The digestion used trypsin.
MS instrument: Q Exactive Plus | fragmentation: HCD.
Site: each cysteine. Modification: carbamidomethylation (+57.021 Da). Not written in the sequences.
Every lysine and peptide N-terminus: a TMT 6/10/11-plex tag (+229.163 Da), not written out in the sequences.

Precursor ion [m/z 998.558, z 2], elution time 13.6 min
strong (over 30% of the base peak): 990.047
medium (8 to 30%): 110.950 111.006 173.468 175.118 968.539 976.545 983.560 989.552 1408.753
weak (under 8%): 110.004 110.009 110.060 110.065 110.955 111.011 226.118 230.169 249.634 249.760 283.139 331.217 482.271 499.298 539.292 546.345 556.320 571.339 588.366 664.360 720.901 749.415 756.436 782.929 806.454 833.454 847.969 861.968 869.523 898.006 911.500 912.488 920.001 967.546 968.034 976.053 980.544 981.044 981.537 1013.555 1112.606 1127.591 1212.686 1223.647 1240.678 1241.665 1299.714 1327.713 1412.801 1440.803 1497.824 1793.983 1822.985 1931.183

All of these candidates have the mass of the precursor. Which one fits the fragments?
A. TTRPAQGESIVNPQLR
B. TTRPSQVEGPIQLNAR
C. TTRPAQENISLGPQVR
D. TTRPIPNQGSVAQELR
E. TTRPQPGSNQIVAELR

Pick C, TTRPAQENISLGPQVR. Tally of matched b and y ions: 9 for A, 7 for B, 23 for C, 7 for D and 8 for E.

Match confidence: 99%
Peak labels:
y1: 175.118
y4: 499.298
y5: 556.320
y7: 756.436
y8: 869.523
y9: 983.560
y10: 1112.606
y13: 1408.753
y14++: 782.929
y15++: 833.454
b1: 331.217
b3: 588.366
b7: 1013.555
b8: 1127.591
b9: 1240.678
b10: 1327.713
b10++: 664.360
b11: 1440.803
b11++: 720.901
b12: 1497.824
b12++: 749.415
b14++: 861.968
b15++: 911.500
y4-NH3: 482.271
y5-NH3: 539.292
b3-NH3: 571.339
b9-NH3: 1223.647
a9: 1212.686
a10: 1299.714
a11: 1412.801
prec-H2O++: 989.552
prec-NH3++: 990.047
int. PQ: 226.118
int. GPQ: 283.139
cleaved tag: 230.169